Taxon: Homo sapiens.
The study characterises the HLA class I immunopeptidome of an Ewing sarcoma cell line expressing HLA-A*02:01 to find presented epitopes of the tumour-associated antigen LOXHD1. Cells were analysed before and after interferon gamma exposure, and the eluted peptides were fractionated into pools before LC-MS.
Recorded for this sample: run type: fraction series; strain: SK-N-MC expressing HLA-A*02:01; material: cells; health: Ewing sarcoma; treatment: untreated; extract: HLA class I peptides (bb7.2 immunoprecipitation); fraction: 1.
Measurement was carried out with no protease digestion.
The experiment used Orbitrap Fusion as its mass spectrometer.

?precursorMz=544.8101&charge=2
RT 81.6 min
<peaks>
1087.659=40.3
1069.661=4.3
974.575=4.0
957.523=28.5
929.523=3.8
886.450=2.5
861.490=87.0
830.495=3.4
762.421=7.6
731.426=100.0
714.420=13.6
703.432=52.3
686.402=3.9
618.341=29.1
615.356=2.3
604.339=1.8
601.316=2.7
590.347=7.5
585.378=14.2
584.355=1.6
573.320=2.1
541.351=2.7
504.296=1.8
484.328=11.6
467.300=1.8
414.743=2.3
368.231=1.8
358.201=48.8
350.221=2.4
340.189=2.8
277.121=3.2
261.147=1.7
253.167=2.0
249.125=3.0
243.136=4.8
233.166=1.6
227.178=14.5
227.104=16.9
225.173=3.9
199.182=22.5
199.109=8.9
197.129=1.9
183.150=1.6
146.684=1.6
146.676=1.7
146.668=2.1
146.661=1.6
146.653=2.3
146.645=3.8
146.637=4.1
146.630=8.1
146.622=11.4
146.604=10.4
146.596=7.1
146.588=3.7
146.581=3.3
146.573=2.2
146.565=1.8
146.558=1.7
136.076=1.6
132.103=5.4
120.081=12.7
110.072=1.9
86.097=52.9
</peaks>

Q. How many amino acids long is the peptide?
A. 9 amino acid residues.

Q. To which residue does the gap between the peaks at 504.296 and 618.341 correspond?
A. Between the peaks lies a gap of 114.045, matching asparagine (N), for which the residue mass is 114.043.

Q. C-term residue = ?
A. Residue: leucine or isoleucine (L/I).

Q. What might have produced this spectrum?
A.
#1 RLFSNIPEI (high)

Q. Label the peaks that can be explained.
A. {"Imm-L/I": 86.097, "Imm-F": 120.081, "y1": 132.103, "int. PE-CO": 199.109, "int. PE": 227.104, "y2-H2O": 243.136, "b2-NH3": 253.167, "y2": 261.147, "y3-H2O": 340.189, "y3": 358.201, "b7^2+": 414.743, "b4": 504.296, "a5": 590.347, "b5-NH3": 601.316, "b5": 618.341, "a6": 703.432, "b6": 731.426, "a8": 929.523, "b8": 957.523}
Likely interfering peptide: IIFETPLRV, 2+, precursor 544.33. Ions: b2 227.178, y4 484.328, y5 585.378, b5 604.339, y6 714.420, y7 861.490, y8 974.575